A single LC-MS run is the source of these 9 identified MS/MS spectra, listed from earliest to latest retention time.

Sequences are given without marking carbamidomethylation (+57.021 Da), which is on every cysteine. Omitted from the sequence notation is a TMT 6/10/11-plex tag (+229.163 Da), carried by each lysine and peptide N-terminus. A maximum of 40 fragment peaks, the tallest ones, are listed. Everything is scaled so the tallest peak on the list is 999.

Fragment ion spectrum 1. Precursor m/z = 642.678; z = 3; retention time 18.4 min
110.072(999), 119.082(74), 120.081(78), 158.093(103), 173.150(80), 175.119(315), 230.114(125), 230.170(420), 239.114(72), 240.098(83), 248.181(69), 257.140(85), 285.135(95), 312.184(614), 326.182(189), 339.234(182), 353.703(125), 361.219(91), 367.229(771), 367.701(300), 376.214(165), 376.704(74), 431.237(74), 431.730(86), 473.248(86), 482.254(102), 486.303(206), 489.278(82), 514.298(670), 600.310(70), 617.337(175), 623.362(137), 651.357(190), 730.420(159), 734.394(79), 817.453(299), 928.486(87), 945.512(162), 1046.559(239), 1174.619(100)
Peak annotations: 175.119: y1, 361.219: y3, 489.278: y4, 617.337: y5, 730.420: y6, 817.453: y7, 945.512: y8, 1046.559: y9, 1174.619: y10, 367.229: b1, 514.298: b2, 651.357: b3, 326.182: b3²⁺, 376.704: b4²⁺, 158.093: y1-NH3, 600.310: y5-NH3, 928.486: y8-NH3, 734.394: b4-H2O, 367.701: b4-H2O²⁺, 431.730: b5-H2O²⁺, 482.254: b6-H2O²⁺, 339.234: a1, 486.303: a2, 623.362: a3, 230.114: int. TQ, 239.114: int. HT, 257.140: int. FH-CO, 285.135: int. FH, 110.072: immonium H, 120.081: immonium F, 230.170: intact tag
Shortlist: {"HFHTQTQSLQQSVR": "99%"}
Matched intensity: 83%; Bonds covered: 12 of 13; Residues whose order the peaks leave open: S12-V13

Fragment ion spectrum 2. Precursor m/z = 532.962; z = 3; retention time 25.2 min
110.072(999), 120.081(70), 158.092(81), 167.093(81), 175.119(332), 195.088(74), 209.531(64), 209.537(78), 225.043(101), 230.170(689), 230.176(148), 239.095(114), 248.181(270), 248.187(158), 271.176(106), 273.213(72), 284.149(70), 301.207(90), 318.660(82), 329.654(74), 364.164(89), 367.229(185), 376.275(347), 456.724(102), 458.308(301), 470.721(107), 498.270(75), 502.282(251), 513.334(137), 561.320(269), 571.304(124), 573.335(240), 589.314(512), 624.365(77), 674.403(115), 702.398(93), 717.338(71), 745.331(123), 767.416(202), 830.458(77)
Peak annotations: 175.119: y1, 458.308: y4, 573.335: y5, 767.416: y7, 301.207: b1, 502.282: b4, 589.314: b5, 702.398: b6, 830.458: b7, 158.092: y1-NH3, 271.176: y2-NH3, 571.304: b5-H2O, 273.213: a1, 561.320: a5, 674.403: a6, 167.093: int. GH-CO, 195.088: int. GH, 110.072: immonium H, 230.170: intact tag
Shortlist: {"ASGGSLQGHDAVLR": "99%"}
Matched intensity: 65%; Bonds covered: 8 of 13; Residues whose order the peaks leave open: S2-G4, G8-H9, A11-L13

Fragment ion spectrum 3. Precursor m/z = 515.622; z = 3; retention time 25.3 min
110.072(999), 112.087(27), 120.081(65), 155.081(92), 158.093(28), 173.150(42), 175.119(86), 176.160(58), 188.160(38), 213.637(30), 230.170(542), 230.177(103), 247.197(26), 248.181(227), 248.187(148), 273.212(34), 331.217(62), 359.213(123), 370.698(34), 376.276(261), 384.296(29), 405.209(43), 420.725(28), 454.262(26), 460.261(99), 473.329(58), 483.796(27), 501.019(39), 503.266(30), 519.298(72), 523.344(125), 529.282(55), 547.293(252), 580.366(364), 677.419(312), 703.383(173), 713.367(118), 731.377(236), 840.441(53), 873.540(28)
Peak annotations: 376.276: y1, 523.344: y2, 580.366: y3, 677.419: y4, 359.213: b1, 460.261: b2, 547.293: b3, 731.377: b5, 529.282: b3-H2O, 713.367: b5-H2O, 331.217: a1, 519.298: a3, 703.383: a5, 155.081: int. PG, 110.072: immonium H, 120.081: immonium F, 230.170: intact tag
Shortlist: {"ETSPSHPGFK": "99%"}
Matched intensity: 76%; Bonds covered: 8 of 9; Residues whose order the peaks leave open: P4-S5

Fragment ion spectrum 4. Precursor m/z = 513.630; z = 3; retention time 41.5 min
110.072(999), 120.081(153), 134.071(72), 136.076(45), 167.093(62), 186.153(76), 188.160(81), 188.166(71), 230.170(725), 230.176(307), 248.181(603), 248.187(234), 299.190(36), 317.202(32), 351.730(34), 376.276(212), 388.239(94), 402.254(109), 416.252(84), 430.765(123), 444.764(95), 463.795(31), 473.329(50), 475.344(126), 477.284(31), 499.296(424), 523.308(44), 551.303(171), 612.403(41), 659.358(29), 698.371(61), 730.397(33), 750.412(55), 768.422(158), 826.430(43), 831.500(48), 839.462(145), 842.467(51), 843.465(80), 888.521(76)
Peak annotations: 376.276: y1, 475.344: y2, 612.403: y3, 317.202: b1, 388.239: b2, 551.303: b3, 698.371: b4, 826.430: b5, 523.308: a3, 110.072: immonium H, 120.081: immonium F, 136.076: immonium Y, 230.170: intact tag
Shortlist: {"SAYFQTHVK": "99%"}
Matched intensity: 46%; Bonds covered: 8 of 8; Residues whose order the peaks leave open: none

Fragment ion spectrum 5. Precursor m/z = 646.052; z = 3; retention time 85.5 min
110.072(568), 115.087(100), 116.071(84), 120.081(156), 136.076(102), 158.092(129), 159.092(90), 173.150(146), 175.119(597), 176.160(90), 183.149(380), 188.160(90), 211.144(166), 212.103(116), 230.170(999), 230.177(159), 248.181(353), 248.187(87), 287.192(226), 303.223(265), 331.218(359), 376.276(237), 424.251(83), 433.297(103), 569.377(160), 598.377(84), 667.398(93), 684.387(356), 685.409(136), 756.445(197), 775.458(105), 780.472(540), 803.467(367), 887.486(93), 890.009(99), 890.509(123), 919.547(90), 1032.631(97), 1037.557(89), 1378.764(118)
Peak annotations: 175.119: y1, 569.377: y5, 780.472: y7, 803.467: y15²⁺, 331.218: b1, 598.377: b4, 685.409: b5, 756.445: b6, 887.486: b7, 684.387: b11²⁺, 158.092: y1-NH3, 919.547: y8-NH3, 1032.631: y9-NH3, 1378.764: y13-NH3, 667.398: b5-H2O, 303.223: a1, 183.149: int. PL-CO, 211.144: int. PL, 212.103: int. PN, 230.170: intact tag
Shortlist: {"TPLGSAMLRPNPILAR": "99%"}
Matched intensity: 63%; Bonds covered: 8 of 15; Residues whose order the peaks leave open: P2-G4, L8-R9, P10-N11, P12-A15

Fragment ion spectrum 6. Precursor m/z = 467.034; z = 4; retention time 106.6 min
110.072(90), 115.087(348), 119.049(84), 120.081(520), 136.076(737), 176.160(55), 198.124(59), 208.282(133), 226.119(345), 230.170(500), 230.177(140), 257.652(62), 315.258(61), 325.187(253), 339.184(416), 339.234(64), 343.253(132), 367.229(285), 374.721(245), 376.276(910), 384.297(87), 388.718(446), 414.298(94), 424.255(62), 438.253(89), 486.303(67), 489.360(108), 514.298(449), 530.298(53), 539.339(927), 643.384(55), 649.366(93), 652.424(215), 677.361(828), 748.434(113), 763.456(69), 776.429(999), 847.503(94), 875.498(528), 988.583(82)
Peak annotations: 376.276: y1, 539.339: y2, 652.424: y3, 367.229: b1, 514.298: b2, 257.652: b2²⁺, 677.361: b3, 339.184: b3²⁺, 776.429: b4, 388.718: b4²⁺, 875.498: b5, 438.253: b5²⁺, 988.583: b6, 763.456: y4-NH3, 339.234: a1, 486.303: a2, 649.366: a3, 748.434: a4, 847.503: a5, 198.124: int. PQ-CO, 226.119: int. PQ, 110.072: immonium H, 120.081: immonium F, 136.076: immonium Y, 230.170: intact tag
Shortlist: {"HFYVVIPQIYK": "99%"}
Matched intensity: 82%; Bonds covered: 9 of 10; Residues whose order the peaks leave open: P7-Q8

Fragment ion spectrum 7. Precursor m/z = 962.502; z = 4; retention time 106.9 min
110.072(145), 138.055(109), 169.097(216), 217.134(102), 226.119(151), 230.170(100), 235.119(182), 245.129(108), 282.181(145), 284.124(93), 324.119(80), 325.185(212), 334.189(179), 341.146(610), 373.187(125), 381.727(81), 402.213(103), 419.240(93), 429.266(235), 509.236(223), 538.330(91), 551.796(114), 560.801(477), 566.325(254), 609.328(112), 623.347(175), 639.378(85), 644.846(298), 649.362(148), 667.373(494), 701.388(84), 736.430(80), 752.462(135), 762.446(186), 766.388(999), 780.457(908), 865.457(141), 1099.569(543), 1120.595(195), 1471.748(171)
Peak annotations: 419.240: y3, 766.388: y6, 865.457: y7, 1099.569: y9, 1471.748: y12, 429.266: b2, 566.325: b3, 667.373: b4, 334.189: b4²⁺, 780.457: b5, 1120.595: b8, 560.801: b8²⁺, 609.328: b9²⁺, 644.846: b10²⁺, 701.388: b11²⁺, 402.213: y3-NH3, 245.129: y4-NH3²⁺, 649.362: b4-H2O, 325.185: b4-H2O²⁺, 762.446: b5-H2O, 381.727: b5-H2O²⁺, 551.796: b8-H2O²⁺, 538.330: a3, 639.378: a4, 752.462: a5, 169.097: int. PA, 226.119: int. PQ, 235.119: int. PH, 282.181: int. PAI, 284.124: int. DPA, 341.146: int. PQD, 373.187: int. PFQ, 509.236: int. PQDPA, 110.072: immonium H, 230.170: intact tag
Shortlist: {"AQHTLPQDPAIVQSSLGSASASPFQPHVPYSPFR": "90%"}
Matched intensity: 94%; Bonds covered: 13 of 33; Residues whose order the peaks leave open: A1-Q2, P6-D8, V12-S22, P23-Q25, P26-H27, P29-S31, P32-R34

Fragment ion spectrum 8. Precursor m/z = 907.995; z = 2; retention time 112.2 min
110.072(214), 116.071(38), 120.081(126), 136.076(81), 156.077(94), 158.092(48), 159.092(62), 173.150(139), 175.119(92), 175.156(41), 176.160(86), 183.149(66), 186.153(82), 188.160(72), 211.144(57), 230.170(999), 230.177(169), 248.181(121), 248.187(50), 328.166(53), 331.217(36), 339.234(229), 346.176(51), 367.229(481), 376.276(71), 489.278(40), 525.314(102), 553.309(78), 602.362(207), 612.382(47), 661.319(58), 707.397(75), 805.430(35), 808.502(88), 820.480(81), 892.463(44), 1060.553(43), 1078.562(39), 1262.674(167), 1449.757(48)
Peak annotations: 175.119: y1, 489.278: y5, 602.362: y6, 1262.674: y12, 367.229: b1, 553.309: b2, 158.092: y1-NH3, 339.234: a1, 525.314: a2, 328.166: int. PTF-H2O, 346.176: int. PTF, 661.319: int. PTFISD, 110.072: immonium H, 120.081: immonium F, 159.092: immonium W, 230.170: intact tag
Shortlist: {"HWPTFISDIVGASR": "90%"}
Matched intensity: 64%; Bonds covered: 5 of 13; Residues whose order the peaks leave open: P3-D8, V10-S13

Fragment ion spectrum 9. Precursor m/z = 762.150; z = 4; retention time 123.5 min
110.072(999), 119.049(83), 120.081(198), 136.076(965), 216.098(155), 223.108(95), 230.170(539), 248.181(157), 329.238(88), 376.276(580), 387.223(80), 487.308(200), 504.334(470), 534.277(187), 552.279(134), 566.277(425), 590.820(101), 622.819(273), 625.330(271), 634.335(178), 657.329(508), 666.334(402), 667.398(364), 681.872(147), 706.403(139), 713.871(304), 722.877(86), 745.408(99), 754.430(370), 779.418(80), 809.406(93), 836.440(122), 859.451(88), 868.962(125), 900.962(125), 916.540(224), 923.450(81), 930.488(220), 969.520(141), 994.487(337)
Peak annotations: 376.276: y1, 504.334: y2, 667.398: y3, 754.430: y4, 969.520: y6, 809.406: b5, 923.450: b6, 994.487: b7, 566.277: b8²⁺, 622.819: b9²⁺, 666.334: b10²⁺, 722.877: b11²⁺, 779.418: b12²⁺, 836.440: b13²⁺, 900.962: b14²⁺, 487.308: y2-NH3, 745.408: b5-CH4SO, 859.451: b6-CH4SO, 930.488: b7-CH4SO, 657.329: b10-H2O²⁺, 713.871: b11-H2O²⁺, 216.098: int. SQ, 110.072: immonium H, 120.081: immonium F, 136.076: immonium Y, 230.170: intact tag
Shortlist: {"M(ox)FLGDNAHLSIINEYLSQSYQK": "99%"}
Matched intensity: 80%; Bonds covered: 15 of 21; Residues whose order the peaks leave open: M1-D5, Y15-L16, S17-Q18

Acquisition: Sample from Homo sapiens. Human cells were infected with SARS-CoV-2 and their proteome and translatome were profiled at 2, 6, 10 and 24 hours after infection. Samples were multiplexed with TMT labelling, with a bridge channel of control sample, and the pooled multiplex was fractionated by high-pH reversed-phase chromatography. Digestion was done with trypsin. The peptide ions were fragmented by HCD; the mass spectrometer was Q Exactive HF.